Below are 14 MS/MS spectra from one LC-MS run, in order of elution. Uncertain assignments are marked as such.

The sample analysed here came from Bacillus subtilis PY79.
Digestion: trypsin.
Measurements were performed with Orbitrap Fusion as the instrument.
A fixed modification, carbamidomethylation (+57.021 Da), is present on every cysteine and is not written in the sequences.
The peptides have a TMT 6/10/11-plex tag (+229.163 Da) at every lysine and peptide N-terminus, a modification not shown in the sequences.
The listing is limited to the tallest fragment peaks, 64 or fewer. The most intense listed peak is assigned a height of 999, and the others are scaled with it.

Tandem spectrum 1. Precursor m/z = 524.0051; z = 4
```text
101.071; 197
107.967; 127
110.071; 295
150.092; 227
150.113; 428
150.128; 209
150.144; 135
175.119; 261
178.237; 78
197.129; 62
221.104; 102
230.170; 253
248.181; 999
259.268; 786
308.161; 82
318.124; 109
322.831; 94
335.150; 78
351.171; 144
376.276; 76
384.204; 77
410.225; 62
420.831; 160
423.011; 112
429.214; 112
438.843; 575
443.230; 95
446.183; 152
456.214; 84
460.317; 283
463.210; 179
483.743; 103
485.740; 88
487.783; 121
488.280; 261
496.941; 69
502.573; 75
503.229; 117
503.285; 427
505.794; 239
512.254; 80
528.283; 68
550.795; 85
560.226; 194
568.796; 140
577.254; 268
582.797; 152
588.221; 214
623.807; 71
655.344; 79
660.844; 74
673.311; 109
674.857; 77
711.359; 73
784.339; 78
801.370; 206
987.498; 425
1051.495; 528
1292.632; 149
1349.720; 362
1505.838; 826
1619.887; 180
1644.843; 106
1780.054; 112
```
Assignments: 175.119 = y1 +R, 335.150 = y2 +C, 463.210 = y3 +Q, 577.254 = y4 +N, 801.370 = y6 +Q(-17.03)L, 429.214 = b5++, 1051.495 = b7 +HG, 351.171 = b7+++, 582.797 = b8++ +L, 1292.632 = b9 +Q, 318.124 = y2-NH3, 446.183 = y3-NH3, 560.226 = y4-NH3, 673.311 = y5-NH3, 784.339 = y6-NH3, 987.498 = b7-CH4SO, 101.071 = imm. Q, 110.071 = imm. H, 230.170 = intact tag
Peptide matches:
- M(+15.99)HNTQHGLQQ(-17.03)LNQCR (40%)
- M(+15.99)HNTQHGLQQLN(-17.03)QCR (25%)
- anything else (35%)
The peaks do not settle the modification site.

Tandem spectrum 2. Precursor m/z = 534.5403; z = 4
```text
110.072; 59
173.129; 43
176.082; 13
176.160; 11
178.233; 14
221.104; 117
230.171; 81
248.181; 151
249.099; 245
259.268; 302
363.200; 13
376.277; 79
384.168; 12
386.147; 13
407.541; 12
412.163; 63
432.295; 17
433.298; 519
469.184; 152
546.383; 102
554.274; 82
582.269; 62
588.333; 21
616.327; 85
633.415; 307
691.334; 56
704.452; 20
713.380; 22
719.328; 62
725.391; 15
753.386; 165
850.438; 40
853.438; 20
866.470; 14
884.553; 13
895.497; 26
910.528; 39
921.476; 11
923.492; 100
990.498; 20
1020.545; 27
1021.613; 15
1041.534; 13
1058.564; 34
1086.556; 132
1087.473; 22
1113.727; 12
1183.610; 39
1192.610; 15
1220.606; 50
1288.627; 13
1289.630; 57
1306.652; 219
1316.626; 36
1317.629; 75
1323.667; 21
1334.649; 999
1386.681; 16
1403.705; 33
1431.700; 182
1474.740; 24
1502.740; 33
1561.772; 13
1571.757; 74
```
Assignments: 376.277 = y1 +K, 433.298 = y2 +G, 546.383 = y3 +I, 633.415 = y4 +S, 704.452 = y5 +A, 1220.606 = b9, 407.541 = b9+++, 1334.649 = b10 +N, 1431.700 = b11 +P, 1502.740 = b12 +A, 1316.626 = b10-H2O, 1317.629 = b10-NH3, 1571.757 = b13-H2O, 1192.610 = a9, 1306.652 = a10, 1403.705 = a11, 1474.740 = a12, 110.072 = imm. H, 230.171 = intact tag
Peptide matches:
- QHYGIHGTN(-17.03)NPASIGK (15%)
- Q(-17.03)HYGIHGTNNPASIGK (15%)
- QHYGIHGTNN(-17.03)PASIGK (5%)
- anything else (65%)
The peaks do not settle the modification site.

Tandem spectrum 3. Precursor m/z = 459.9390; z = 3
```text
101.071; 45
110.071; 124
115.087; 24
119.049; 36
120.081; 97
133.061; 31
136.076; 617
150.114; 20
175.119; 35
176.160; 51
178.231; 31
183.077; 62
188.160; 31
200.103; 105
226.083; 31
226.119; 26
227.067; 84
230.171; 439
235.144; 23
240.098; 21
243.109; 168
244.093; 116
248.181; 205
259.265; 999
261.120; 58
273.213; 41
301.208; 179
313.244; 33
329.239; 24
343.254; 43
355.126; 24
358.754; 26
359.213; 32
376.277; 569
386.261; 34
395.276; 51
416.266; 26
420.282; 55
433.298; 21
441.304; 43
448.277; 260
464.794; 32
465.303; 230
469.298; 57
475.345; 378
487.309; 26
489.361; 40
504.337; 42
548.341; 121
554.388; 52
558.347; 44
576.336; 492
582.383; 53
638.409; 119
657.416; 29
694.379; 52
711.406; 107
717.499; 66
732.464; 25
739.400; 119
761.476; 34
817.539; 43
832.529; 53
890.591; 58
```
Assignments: 376.277 = y1 +K, 475.345 = y2 +V, 638.409 = y3 +Y, 301.208 = b1 +A, 448.277 = b2 +F, 576.336 = b3 +Q, 739.400 = b4 +Y, 273.213 = a1, 420.282 = a2, 548.341 = a3, 711.406 = a4, 101.071 = imm. Q, 120.081 = imm. F, 136.076 = imm. Y, 230.171 = intact tag
Peptide matches:
- AFQYYVK picked at isotope +1 (99%)

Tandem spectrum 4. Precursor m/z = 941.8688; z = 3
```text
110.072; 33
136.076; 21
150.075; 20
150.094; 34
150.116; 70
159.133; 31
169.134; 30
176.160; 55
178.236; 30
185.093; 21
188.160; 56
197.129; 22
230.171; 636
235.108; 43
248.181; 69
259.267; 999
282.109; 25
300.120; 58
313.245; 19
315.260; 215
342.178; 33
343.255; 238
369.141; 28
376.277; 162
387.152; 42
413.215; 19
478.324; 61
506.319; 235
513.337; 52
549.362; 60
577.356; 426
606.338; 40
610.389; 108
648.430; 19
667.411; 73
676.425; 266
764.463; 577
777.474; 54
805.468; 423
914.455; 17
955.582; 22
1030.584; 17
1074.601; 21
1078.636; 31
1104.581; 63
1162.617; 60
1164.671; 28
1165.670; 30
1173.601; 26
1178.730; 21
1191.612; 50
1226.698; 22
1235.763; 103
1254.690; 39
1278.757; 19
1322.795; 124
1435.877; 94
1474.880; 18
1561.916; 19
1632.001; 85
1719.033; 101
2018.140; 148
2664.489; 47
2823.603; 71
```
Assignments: 376.277 = y1 +K, 513.337 = y2 +H, 610.389 = y3 +P, 667.411 = y4 +G, 764.463 = y5 +P, 1235.763 = y8 +GGK, 1322.795 = y9 +S, 1435.877 = y10 +L, 1632.001 = y12 +PV, 1719.033 = y13 +S, 2018.140 = y16 +PSD, 343.255 = b1 +I, 506.319 = b2 +Y, 577.356 = b3 +A, 676.425 = b4 +V, 805.468 = b5 +E, 1104.581 = b8 +PSD, 1191.612 = b9 +S, 1173.601 = b9-H2O, 315.260 = a1, 478.324 = a2, 549.362 = a3, 648.430 = a4, 777.474 = a5, 169.134 = internal PV-CO, 185.093 = internal PS, 197.129 = internal PV, 235.108 = internal YA, 282.109 = internal PSD-H2O, 300.120 = internal PSD, 387.152 = internal PSDS, 110.072 = imm. H, 136.076 = imm. Y, 230.171 = intact tag
Peptide matches:
- IYAVEPSDSPVLSGGKPGPHK picked at isotope +1 (99%)

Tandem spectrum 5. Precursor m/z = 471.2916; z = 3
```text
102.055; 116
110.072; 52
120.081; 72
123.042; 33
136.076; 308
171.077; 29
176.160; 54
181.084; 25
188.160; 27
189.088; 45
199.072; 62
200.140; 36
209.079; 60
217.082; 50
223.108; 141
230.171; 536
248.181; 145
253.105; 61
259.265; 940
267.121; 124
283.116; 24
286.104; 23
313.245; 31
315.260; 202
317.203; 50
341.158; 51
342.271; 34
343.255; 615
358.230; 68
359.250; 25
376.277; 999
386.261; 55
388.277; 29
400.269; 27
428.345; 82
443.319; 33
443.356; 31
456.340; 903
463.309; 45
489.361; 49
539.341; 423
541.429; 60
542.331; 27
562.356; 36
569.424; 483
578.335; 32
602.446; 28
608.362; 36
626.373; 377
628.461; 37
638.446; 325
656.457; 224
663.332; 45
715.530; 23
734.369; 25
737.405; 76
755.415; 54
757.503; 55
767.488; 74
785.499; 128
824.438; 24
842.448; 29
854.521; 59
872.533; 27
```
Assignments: 376.277 = y1 +K, 539.341 = y2 +Y, 626.373 = y3 +S, 755.415 = y4 +E, 842.448 = y5 +S, 343.255 = b1 +I, 456.340 = b2 +I, 569.424 = b3 +L, 656.457 = b4 +S, 785.499 = b5 +E, 872.533 = b6 +S, 359.250 = y1-NH3, 608.362 = y3-H2O, 737.405 = y4-H2O, 824.438 = y5-H2O, 638.446 = b4-H2O, 767.488 = b5-H2O, 854.521 = b6-H2O, 315.260 = a1, 428.345 = a2, 541.429 = a3, 628.461 = a4, 757.503 = a5, 189.088 = internal SE-CO, 199.072 = internal SE-H2O, 217.082 = internal SE, 102.055 = imm. E, 136.076 = imm. Y, 230.171 = intact tag
Peptide matches:
- IILSESYK picked at isotope +1 (50%)
- ILLSESYK picked at isotope +1 (50%)
Leucine and isoleucine cannot be told apart here.

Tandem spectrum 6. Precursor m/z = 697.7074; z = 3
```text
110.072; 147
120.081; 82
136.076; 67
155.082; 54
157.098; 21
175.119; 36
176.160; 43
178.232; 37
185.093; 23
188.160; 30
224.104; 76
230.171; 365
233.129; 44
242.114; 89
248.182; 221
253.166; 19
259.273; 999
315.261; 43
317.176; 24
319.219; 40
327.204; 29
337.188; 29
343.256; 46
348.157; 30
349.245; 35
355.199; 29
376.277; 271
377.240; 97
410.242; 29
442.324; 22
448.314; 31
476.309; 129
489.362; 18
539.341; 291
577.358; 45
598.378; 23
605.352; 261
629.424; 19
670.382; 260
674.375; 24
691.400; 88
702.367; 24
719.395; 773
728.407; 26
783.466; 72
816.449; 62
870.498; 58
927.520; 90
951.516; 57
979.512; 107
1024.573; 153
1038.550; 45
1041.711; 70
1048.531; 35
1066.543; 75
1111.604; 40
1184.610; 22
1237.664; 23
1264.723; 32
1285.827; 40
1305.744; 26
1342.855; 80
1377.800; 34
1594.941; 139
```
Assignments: 376.277 = y1 +K, 539.341 = y2 +Y, 670.382 = y3 +M, 783.466 = y4 +L, 870.498 = y5 +S, 927.520 = y6 +G, 1024.573 = y7 +P, 1111.604 = y8 +S, 377.240 = b1 +F, 476.309 = b2 +V, 605.352 = b3 +E, 719.395 = b4 +N, 816.449 = b5 +P, 979.512 = b6 +Y, 1066.543 = b7 +S, 702.367 = b4-NH3, 1048.531 = b7-H2O, 349.245 = a1, 448.314 = a2, 577.358 = a3, 691.400 = a4, 951.516 = a6, 1038.550 = a7, 155.082 = internal PG, 157.098 = internal SP-CO, 185.093 = internal SP, 224.104 = internal SPG-H2O, 242.114 = internal SPG, 348.157 = internal PYS, 355.199 = internal PGSL, 120.081 = imm. F, 136.076 = imm. Y, 230.171 = intact tag
Peptide matches:
- FVENPYSPGSLMYK picked at isotope +1 (99%)

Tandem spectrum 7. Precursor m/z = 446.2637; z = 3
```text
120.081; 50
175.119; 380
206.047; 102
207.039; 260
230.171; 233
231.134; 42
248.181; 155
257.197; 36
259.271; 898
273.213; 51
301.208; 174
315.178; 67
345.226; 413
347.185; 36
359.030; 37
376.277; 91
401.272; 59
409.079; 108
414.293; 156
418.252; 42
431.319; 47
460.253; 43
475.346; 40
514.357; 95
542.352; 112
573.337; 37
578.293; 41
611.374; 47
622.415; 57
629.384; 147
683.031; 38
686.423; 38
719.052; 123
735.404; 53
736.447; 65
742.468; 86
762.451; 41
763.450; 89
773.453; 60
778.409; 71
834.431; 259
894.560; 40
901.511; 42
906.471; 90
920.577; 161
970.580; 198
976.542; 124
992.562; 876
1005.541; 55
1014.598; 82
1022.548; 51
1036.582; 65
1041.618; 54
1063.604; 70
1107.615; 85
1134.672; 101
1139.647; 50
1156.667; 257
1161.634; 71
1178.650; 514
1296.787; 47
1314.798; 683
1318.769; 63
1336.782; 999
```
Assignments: 175.119 = y1 +R, 345.226 = y3 +AV, 1036.582 = y9, 301.208 = b1 +A, 414.293 = b2 +L, 542.352 = b3 +Q, 629.384 = b4 +S, 742.468 = b5 +I, 992.562 = b7 +LD(+21.98), 1063.604 = b8 +A, 578.293 = y5-NH3, 778.409 = y7-NH3, 906.471 = y8-NH3, 611.374 = b4-H2O, 273.213 = a1, 514.357 = a3, 1336.782 = precursor, 230.171 = intact tag
Peptide matches:
- ALQSILDAVR, carrying a sodium ion in place of a proton (+21.982 Da) at an undetermined site (90%)

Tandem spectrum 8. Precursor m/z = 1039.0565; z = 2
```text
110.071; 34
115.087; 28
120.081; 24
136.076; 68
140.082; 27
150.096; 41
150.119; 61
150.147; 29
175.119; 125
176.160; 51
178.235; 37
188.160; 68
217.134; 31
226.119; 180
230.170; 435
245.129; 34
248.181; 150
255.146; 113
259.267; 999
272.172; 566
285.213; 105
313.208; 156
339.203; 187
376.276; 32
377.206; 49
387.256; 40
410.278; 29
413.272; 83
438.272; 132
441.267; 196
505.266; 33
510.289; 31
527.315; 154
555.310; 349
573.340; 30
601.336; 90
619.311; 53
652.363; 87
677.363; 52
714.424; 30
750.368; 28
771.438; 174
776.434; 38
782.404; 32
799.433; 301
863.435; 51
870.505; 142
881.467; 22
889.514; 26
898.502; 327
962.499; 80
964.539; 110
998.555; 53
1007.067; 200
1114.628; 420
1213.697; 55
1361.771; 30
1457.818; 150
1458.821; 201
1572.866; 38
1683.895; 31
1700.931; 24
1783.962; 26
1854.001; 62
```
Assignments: 175.119 = y1 +R, 272.172 = y2 +P, 677.363 = y5 +YIE, 776.434 = y6 +V, 889.514 = y7 +L, 1114.628 = y9 +PQ, 1213.697 = y10 +V, 1457.818 = y12 +PF, 377.206 = b1 +M(+15.99), 505.266 = b2 +Q, 619.311 = b3 +N, 863.435 = b5 +PF, 962.499 = b6 +V, 255.146 = y2-NH3, 441.267 = b2-CH4SO, 555.310 = b3-CH4SO, 652.363 = b4-CH4SO, 799.433 = b5-CH4SO, 898.502 = b6-CH4SO, 339.203 = internal PQL, 438.272 = internal VPQL, 601.336 = internal PQLVY, 714.424 = internal PQLVYI, 120.081 = imm. F, 136.076 = imm. Y, 230.170 = intact tag, 1458.821 = y12 isotope
Peptide matches:
- M(+15.99)QNPFVPQLVYIEPR picked at isotope +1 (90%)

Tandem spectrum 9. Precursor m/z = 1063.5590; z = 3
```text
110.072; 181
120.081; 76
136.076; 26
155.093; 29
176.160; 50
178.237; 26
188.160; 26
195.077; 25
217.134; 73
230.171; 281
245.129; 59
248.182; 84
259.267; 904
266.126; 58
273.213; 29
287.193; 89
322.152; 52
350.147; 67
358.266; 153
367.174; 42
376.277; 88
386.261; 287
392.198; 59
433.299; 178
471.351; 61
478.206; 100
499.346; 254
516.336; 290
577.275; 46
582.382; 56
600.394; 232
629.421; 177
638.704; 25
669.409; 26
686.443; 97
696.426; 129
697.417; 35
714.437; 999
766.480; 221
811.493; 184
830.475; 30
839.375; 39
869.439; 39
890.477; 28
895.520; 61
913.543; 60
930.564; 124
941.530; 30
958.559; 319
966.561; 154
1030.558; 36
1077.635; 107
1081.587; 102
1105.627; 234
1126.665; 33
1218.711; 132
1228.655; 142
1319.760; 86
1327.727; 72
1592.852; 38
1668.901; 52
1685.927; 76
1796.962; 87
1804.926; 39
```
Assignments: 376.277 = y1 +K, 433.299 = y2 +G, 830.475 = y5 +HLM(+15.99), 1030.558 = y7 +AE, 287.193 = b1 +G, 386.261 = b2 +V, 499.346 = b3 +I, 600.394 = b4 +T, 714.437 = b5 +N, 811.493 = b6 +P, 958.559 = b7 +F, 1105.627 = b8 +F, 1218.711 = b9 +L, 1319.760 = b10 +T, 1668.901 = b13 +PDH, 1796.962 = b14 +Q, 516.336 = y3-CH4SO, 629.421 = y4-CH4SO, 766.480 = y5-CH4SO, 895.520 = y6-CH4SO, 966.561 = y7-CH4SO, 1081.587 = y8-CH4SO, 1228.655 = y9-CH4SO, 1327.727 = y10-CH4SO, 1592.852 = y12-CH4SO, 1804.926 = y14-CH4SO, 582.382 = b4-H2O, 696.426 = b5-H2O, 697.417 = b5-NH3, 941.530 = b7-NH3, 890.477 = b14-NH3++, 358.266 = a2, 471.351 = a3, 686.443 = a5, 930.564 = a7, 1077.635 = a8, 217.134 = internal PF-CO, 245.129 = internal PF, 266.126 = internal HQ, 350.147 = internal PDH, 392.198 = internal PFF, 478.206 = internal PDHQ, 577.275 = internal PDHQV, 110.072 = imm. H, 120.081 = imm. F, 230.171 = intact tag
Peptide matches:
- GVITNPFFLTPDHQVFDAEHLM(+15.99)GK picked at isotope +1 (90%)

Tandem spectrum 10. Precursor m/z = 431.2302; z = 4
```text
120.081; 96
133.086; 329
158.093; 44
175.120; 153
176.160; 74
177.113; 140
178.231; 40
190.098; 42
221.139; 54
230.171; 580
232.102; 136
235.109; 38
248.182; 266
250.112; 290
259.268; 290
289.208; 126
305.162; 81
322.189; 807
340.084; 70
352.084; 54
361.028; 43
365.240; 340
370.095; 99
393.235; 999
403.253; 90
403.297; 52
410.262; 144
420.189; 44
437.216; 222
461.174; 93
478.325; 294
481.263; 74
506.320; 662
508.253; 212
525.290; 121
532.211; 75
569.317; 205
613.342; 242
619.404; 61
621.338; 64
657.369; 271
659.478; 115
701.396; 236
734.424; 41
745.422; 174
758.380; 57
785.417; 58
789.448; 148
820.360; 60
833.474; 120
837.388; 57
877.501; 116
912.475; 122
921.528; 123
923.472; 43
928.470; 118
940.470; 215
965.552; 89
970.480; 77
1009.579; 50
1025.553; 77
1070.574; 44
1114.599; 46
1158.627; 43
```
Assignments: 175.120 = y1 +R, 322.189 = y2 +F, 461.174 = y3 +D(+23.96), 532.211 = y4 +A, 758.380 = y6 +LL, 393.235 = b1 +Y, 506.320 = b2 +I, 619.404 = b3 +I, 158.093 = y1-NH3, 305.162 = y2-NH3, 365.240 = a1, 478.325 = a2, 120.081 = imm. F, 230.171 = intact tag
Peptide matches:
- YIISSGNLLADFR plus an aluminium ion in place of three protons (+23.958 Da), site not determined (90%)

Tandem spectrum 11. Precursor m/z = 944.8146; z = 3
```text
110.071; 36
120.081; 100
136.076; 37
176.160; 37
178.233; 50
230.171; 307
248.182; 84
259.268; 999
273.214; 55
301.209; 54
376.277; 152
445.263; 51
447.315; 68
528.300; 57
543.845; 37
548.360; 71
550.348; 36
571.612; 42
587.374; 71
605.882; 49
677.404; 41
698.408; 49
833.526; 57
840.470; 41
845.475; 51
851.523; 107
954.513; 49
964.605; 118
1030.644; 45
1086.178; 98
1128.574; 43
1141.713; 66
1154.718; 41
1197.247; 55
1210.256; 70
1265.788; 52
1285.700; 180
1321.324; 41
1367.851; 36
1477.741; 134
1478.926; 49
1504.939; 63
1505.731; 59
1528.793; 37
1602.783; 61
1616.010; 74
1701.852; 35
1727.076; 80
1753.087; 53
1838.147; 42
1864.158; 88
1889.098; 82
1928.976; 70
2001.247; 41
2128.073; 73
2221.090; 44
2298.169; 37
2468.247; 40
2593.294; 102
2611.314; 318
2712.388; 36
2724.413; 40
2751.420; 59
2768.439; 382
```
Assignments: 376.277 = y1 +K, 447.315 = y2 +A, 548.360 = y3 +T, 677.404 = y4 +E, 840.470 = y5 +Y, 954.513 = y6 +N, 1528.793 = y11, 2128.073 = y16, 301.209 = b1 +A, 445.263 = b3 +GS, 2468.247 = y20-CH4SO, 528.300 = b4-CH4SO, 698.408 = b6-CH4SO, 845.475 = b7-CH4SO, 1505.731 = b12-CH4SO, 1602.783 = b13-CH4SO, 1701.852 = b14-CH4SO, 1928.976 = b16-CH4SO, 2221.090 = b18-CH4SO, 273.214 = a1, 120.081 = imm. F, 136.076 = imm. Y, 230.171 = intact tag
Peptide matches:
- AGSM(+15.99)IGFFFTNEPVINYETAK, carrying a sodium ion in place of a proton (+21.982 Da) at an undetermined site (40%)
- anything else (60%)

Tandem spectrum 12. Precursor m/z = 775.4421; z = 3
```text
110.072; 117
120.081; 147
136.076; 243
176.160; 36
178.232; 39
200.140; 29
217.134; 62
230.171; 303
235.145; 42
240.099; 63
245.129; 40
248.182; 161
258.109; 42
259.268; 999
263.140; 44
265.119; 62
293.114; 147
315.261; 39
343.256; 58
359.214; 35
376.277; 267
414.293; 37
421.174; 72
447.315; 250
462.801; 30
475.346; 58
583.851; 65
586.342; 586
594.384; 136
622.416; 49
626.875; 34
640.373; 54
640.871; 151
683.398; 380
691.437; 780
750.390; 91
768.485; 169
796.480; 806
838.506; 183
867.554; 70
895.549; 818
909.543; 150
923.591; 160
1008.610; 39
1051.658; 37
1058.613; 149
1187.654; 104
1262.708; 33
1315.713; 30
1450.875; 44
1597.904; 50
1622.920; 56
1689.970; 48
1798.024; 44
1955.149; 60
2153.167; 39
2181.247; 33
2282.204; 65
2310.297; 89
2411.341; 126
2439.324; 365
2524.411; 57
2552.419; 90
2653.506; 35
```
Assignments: 376.277 = y1 +K, 447.315 = y2 +A, 594.384 = y3 +F, 691.437 = y4 +P, 838.506 = y5 +F, 909.543 = y6 +A, 1008.610 = y7 +V, 343.256 = b1 +L, 414.293 = b2 +A, 586.342 = b4 +GD, 683.398 = b5 +P, 796.480 = b6 +I, 895.549 = b7 +V, 1058.613 = b8 +Y, 1187.654 = b9 +E, 1315.713 = b10 +Q, 1622.920 = y12-H2O, 315.261 = a1, 768.485 = a6, 867.554 = a7, 217.134 = internal FP-CO, 235.145 = internal VY-CO, 240.099 = internal EQ-H2O, 245.129 = internal FP, 258.109 = internal EQ, 263.140 = internal VY, 265.119 = internal YE-CO, 293.114 = internal YE, 421.174 = internal YEQ, 120.081 = imm. F, 136.076 = imm. Y, 230.171 = intact tag
Peptide matches:
- LAGDPIVYEQVAFPFAK picked at isotope +1 (99%)

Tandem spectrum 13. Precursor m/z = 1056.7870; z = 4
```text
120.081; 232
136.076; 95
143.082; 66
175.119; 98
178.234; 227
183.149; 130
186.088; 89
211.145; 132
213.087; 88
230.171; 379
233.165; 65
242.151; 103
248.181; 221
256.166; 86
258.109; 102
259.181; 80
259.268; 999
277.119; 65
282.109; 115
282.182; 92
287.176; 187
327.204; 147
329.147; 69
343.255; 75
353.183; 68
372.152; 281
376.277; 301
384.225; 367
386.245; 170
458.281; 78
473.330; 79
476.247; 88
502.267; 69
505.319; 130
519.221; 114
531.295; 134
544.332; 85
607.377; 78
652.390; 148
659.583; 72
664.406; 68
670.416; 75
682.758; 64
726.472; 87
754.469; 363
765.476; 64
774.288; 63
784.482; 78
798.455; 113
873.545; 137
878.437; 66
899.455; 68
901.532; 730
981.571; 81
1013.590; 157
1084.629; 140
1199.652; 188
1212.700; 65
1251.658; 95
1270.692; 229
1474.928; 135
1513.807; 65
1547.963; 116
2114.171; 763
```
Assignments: 175.119 = y1 +R, 476.247 = y4 +ETA, 343.255 = b1 +L, 544.332 = b3 +NS, 754.469 = b5 +PL, 901.532 = b6 +F, 1199.652 = b9 +PNS, 981.571 = b7-NH3, 726.472 = a5, 873.545 = a6, 120.081 = imm. F, 136.076 = imm. Y, 230.171 = intact tag
Peptide matches:
- LNSPLFPNSVAGVIFEPLAFTAVADGQIYM(+15.99)QPN(+0.98)ETAR (35%)
- LNSPLFPNSVAGVIFEPLAFTAVADGQIYM(+15.99)QPNETAR picked at isotope +1 (10%)
- LNSPLFPNSVAGVIFEPLAFTAVADGQ(+0.98)IYM(+15.99)QPNETAR (5%)
- LNSPLFPNSVAGVIFEPLAFTAVADGQIYM(+15.99)Q(+0.98)PNETAR (5%)
- anything else (45%)
Deamidation and a 13C precursor both add about 1 Da.

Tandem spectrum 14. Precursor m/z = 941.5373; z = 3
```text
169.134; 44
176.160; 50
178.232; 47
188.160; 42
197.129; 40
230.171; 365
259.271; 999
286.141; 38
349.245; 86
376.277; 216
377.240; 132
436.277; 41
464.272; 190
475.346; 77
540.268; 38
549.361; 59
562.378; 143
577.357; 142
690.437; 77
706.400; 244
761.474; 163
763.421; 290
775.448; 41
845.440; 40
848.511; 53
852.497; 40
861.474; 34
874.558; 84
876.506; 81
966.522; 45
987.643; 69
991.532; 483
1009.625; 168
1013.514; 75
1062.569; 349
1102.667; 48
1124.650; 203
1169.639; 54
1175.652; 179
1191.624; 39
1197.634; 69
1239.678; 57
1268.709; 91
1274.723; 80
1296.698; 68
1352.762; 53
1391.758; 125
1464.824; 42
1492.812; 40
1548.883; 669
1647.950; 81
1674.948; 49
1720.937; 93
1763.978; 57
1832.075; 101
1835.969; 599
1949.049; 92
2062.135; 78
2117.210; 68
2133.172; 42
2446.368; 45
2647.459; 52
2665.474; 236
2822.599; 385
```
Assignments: 376.277 = y1 +K, 475.346 = y2 +V, 562.378 = y3 +S, 690.437 = y4 +Q, 761.474 = y5 +A, 874.558 = y6 +I, 987.643 = y7 +I, 1102.667 = y8 +D, 1239.678 = y9 +D(+21.98), 1352.762 = y10 +L, 1548.883 = y12 +PV, 1647.950 = y13 +V, 1832.075 = y15 +AL, 2117.210 = y18 +GLD, 2446.368 = y21 +SIE, 377.240 = b1 +F, 464.272 = b2 +S, 577.357 = b3 +I, 706.400 = b4 +E, 763.421 = b5 +G, 876.506 = b6 +L, 991.532 = b7 +D, 1062.569 = b8 +A, 1175.652 = b9 +L, 1274.723 = b10 +V, 1720.937 = b14, 1835.969 = b15 +D, 1949.049 = b16 +I, 2062.135 = b17 +I, 2133.172 = b18 +A, 349.245 = a1, 436.277 = a2, 549.361 = a3, 848.511 = a6, 2822.599 = precursor, 169.134 = internal VP-CO, 197.129 = internal VP, 286.141 = internal GLD, 230.171 = intact tag
Peptide matches:
- FSIEGLDALVPVLDDIIAQSVK with a sodium ion in place of a proton (+21.982 Da) (unlocalised) (90%)